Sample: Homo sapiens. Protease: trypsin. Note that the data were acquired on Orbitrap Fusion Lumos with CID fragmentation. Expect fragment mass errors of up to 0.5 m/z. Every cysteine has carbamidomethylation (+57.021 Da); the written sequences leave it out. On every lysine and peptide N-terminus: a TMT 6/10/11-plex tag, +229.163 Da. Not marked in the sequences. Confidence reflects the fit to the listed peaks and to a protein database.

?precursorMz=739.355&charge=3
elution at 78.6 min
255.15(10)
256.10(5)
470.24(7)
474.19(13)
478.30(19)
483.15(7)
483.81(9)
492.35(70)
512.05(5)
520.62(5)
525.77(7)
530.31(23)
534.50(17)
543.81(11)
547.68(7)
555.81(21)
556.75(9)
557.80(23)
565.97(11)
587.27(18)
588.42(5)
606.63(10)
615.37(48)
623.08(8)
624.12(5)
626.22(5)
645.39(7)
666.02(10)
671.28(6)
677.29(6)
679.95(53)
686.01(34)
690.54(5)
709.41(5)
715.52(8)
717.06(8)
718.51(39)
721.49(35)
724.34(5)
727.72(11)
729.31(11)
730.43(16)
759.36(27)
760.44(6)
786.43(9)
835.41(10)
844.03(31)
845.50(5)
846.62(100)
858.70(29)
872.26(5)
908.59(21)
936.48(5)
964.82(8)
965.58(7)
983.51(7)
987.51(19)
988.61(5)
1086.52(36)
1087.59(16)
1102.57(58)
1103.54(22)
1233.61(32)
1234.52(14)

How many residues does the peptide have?
16 amino acid residues.

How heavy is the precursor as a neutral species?
With 1.00728 as the proton mass, (m/z − 1.00728) × 3 = 2215.043 Da.

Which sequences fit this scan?
DELMQHMDEVNDELIR, 0.99

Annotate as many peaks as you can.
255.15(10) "unassigned"
256.10(5) "unassigned"
470.24(7) "unassigned"
474.19(13) "b2+"
478.30(19) "unassigned"
483.15(7) "unassigned"
483.81(9) "unassigned"
492.35(70) "b6++"
512.05(5) "unassigned"
520.62(5) "unassigned"
525.77(7) "unassigned"
530.31(23) "y4+"
534.50(17) "unassigned"
543.81(11) "unassigned"
547.68(7) "unassigned"
555.81(21) "unassigned"
556.75(9) "unassigned"
557.80(23) "b7++"
565.97(11) "unassigned"
587.27(18) "b3+"
588.42(5) "b3+ M+1"
606.63(10) "unassigned"
615.37(48) "b8++"
623.08(8) "unassigned"
624.12(5) "unassigned"
626.22(5) "unassigned"
645.39(7) "y5+"
666.02(10) "unassigned"
671.28(6) "unassigned"
677.29(6) "unassigned"
679.95(53) "b9++"
686.01(34) "y11++"
690.54(5) "unassigned"
709.41(5) "unassigned"
715.52(8) "unassigned"
717.06(8) "unassigned"
718.51(39) "b4+"
721.49(35) "unassigned"
724.34(5) "unassigned"
727.72(11) "unassigned"
729.31(11) "b10++"
730.43(16) "unassigned"
759.36(27) "y6+"
760.44(6) "y6+ M+1"
786.43(9) "b11++"
835.41(10) "unassigned"
844.03(31) "b12++"
845.50(5) "unassigned"
846.62(100) "b5+"
858.70(29) "y7+"
872.26(5) "y14++"
908.59(21) "b13++"
936.48(5) "y15++"
964.82(8) "b14++"
965.58(7) "unassigned"
983.51(7) "b6+"
987.51(19) "y8+"
988.61(5) "y8+ M+1"
1086.52(36) "unassigned"
1087.59(16) "unassigned"
1102.57(58) "y9+"
1103.54(22) "y9+ M+1"
1233.61(32) "y10+"
1234.52(14) "y10+ M+1"

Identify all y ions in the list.
y4, y5, y6, y7, y8, y9, y10, y11, y14 and y15.